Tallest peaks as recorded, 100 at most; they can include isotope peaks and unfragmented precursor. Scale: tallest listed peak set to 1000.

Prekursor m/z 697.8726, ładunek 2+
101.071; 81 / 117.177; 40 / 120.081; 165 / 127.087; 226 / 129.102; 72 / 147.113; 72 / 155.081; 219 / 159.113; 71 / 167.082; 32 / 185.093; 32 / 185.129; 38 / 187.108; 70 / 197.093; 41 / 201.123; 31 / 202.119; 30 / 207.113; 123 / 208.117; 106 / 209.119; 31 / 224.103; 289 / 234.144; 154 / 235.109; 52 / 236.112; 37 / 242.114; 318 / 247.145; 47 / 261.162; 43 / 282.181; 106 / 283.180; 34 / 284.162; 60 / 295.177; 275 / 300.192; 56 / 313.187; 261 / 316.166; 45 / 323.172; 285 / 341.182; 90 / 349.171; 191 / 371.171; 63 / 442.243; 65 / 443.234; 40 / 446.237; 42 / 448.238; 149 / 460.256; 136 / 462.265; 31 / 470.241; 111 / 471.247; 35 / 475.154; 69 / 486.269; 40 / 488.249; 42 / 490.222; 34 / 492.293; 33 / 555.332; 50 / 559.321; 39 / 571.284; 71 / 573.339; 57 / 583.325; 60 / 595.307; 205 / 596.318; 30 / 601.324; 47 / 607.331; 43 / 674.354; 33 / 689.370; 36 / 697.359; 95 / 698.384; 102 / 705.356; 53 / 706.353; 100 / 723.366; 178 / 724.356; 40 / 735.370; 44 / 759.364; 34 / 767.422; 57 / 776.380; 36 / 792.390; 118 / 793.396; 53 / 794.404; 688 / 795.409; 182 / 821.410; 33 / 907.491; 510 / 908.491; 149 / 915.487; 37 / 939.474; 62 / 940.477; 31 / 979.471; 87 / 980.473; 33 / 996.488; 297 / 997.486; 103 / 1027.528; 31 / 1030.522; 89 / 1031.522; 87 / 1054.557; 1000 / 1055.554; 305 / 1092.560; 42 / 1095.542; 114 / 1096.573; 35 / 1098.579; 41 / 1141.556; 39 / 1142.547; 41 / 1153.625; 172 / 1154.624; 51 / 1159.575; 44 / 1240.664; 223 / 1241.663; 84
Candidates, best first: {"GPSVFLAQFVDSK": 0.99}
Modified residues: none
Formula: C65H99N15O19
Error: +4.6 ppm
Matched intensity: 65%
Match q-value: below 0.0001
Source protein: Xylose isomerase domain-containing protein TIM barrel (Celly_1663, F0RAT1)
Protein positions: 6-18
Protein's organism: Cellulophaga lytica
Neutral mass: 1393.731 Da
Order not fixed by the main ion series: G1-P2
Peak annotations: y9+ 1054.56, y7+ 794.40, y8+ 907.49, b3+ 242.11, y9+ iso1 1055.55, b3-H2O+ 224.10, b4-H2O+ 323.17, a4+ 313.19, a2+ 127.09, y11+ 1240.66, b2+ 155.08, y5+ 595.31, y3+ 349.17, y7+ iso1 795.41, y6+ 723.37, y10+ 1153.63, imm. F 120.08, y2+ 234.14, y4+ 448.24, y8+ iso1 908.49, a5+ 460.26, b5-H2O+ 470.24, b4+ 341.18, y11+ iso1 1241.66, imm. Q 101.07, y1+ 147.11, y1-H2O+ 129.10, b6-H2O+ 583.33, PSV internal 284.16, y6-H2O+ 705.36, y10+ iso1 1154.62, VF internal 247.15, FL internal 261.16, b5+ 488.25, AQFV internal 446.24, LA internal 185.13, b5-H2O+ iso1 471.25, PS internal 185.09, PS-H2O internal 167.08
Further peaks fit a co-eluting peptide: VSLVGFGSWSVTR/2 at m/z 697.88, with b2+ 187.11, b3+ 300.19, y4+ 462.27, y8+ 939.47, y9+ 996.49

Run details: The study covers Cellulophaga lytica and Pseudosulfitobacter pseudonitzschiae. The sample: material: cells from agar colonies; medium: RMAR agar (1.2% agar). The proteins were cleaved with trypsin. These are HCD spectra acquired on Orbitrap Exploris 480.